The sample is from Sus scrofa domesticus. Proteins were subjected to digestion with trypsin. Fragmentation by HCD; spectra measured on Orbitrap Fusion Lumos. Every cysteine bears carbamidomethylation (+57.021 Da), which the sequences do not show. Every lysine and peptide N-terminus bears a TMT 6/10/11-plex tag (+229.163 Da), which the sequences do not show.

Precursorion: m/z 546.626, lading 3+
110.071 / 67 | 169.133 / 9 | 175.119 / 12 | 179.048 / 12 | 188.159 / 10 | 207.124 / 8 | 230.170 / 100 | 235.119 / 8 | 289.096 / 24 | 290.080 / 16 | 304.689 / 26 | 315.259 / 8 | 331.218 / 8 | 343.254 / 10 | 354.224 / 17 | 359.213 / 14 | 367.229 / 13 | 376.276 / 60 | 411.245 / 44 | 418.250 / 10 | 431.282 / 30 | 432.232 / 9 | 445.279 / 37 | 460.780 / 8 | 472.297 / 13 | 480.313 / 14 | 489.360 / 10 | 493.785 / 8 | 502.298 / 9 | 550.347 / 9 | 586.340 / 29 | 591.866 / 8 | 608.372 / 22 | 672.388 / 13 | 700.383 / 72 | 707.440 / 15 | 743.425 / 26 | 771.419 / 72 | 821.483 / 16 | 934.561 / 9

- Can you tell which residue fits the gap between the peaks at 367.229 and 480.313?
  The gap comes to 113.084. The residue that fits is leucine or isoleucine (L/I), residue mass 113.084.

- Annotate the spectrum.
  179.048  y1 +C
367.229  b1 +H
480.313  b2 +L
608.372  b3 +Q
304.689  b3++
707.440  b4 +V
354.224  b4++
821.483  b5 +N
411.245  b5++
460.780  b6++ +V
289.096  y2-H2O
290.080  y2-NH3
502.298  b7-H2O++
110.071  imm. H
230.170  intact tag

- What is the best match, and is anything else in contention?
  HLQVNVTNPVQC 0.99

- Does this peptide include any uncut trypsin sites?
  There are none.

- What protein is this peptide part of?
  Unconventional myosin-Id (MYO1D, A0A0B8RTG1), residues 959 to 970.